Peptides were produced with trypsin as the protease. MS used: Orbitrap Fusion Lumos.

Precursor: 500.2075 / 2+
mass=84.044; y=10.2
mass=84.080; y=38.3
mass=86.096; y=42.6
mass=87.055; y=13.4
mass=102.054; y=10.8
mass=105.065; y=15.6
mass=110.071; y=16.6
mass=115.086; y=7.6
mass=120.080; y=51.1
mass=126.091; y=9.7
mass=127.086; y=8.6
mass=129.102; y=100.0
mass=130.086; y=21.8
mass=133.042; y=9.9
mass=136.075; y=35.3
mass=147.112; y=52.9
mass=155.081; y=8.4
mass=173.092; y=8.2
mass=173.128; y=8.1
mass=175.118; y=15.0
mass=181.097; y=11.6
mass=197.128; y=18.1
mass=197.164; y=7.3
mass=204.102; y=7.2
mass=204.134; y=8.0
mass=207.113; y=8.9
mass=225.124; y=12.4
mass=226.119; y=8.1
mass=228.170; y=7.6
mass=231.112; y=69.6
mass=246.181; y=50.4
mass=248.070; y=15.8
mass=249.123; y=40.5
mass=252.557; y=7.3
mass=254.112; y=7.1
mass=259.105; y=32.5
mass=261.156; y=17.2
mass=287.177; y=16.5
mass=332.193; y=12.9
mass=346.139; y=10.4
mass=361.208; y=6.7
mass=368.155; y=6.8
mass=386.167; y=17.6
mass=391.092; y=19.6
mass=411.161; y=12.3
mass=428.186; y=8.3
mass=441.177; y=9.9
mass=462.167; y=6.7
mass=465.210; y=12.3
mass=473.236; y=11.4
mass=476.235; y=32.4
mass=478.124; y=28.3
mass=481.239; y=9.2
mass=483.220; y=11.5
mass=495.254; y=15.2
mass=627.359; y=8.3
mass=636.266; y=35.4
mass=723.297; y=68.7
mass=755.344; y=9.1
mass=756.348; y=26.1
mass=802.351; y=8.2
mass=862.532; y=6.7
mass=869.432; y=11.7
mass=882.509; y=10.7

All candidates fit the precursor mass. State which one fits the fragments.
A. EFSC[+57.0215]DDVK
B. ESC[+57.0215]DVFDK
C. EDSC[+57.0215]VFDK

Choice A (EFSC[+57.0215]DDVK). Match counts for b and y ions: 6 for A, 1 for B and 2 for C.

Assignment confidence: very strong, 99%
Peak annotations: 147.112 (y1), 246.181 (y2), 361.208 (y3), 476.235 (y4), 636.266 (y5), 723.297 (y6), 129.102 (y1-H2O), 130.086 (y1-NH3), 228.170 (y2-H2O), 259.105 (b2-H2O), 346.139 (b3-H2O), 102.054 (a1), 249.123 (a2), 391.092 (internal-C[+57.0215]DD), 478.124 (internal-SC[+57.0215]DD), 84.044 (imm. E-H2O), 84.080 (imm. K-NH3), 120.080 (imm. F), 133.042 (imm. C(cam))